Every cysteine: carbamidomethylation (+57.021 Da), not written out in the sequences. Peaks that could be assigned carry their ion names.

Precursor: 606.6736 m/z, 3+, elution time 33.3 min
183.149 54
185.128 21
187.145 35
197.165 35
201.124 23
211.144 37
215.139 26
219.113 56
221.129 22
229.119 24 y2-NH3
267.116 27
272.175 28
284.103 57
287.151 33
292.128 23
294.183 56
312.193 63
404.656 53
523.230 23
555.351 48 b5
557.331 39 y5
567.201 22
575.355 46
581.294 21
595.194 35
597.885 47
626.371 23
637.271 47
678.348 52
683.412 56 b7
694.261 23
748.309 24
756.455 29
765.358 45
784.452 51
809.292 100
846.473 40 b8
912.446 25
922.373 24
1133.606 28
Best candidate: KLLAEAGYTADKPLTIN, fairly high
Modified residues: none
Chemical formula: C82H136N20O26
Calculated monoisotopic mass: 1816.9935 Da
Precursor error: +3.0 ppm
Intensity explained: 14%
Bond coverage: 4 of 16
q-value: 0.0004
Precursor neutral mass: 1816.999 Da
Peptide ends: one end was not made by the enzyme
Order not fixed by the main ion series: K1-E5, A6-G7, T9-K12, P13-N17

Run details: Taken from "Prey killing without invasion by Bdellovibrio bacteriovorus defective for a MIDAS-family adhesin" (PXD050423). Proteomics of empty E. coli prey bdelloplasts left after predation by a Bdellovibrio bacteriovorus mutant lacking the MIDAS adhesin gene bd0875. The aim was to show that predator proteins secreted during failed invasion remain in the dead prey. A single enriched sample was analysed. The enzyme used for digestion was trypsin. Fragment spectra were generated by HCD and measured on Q Exactive.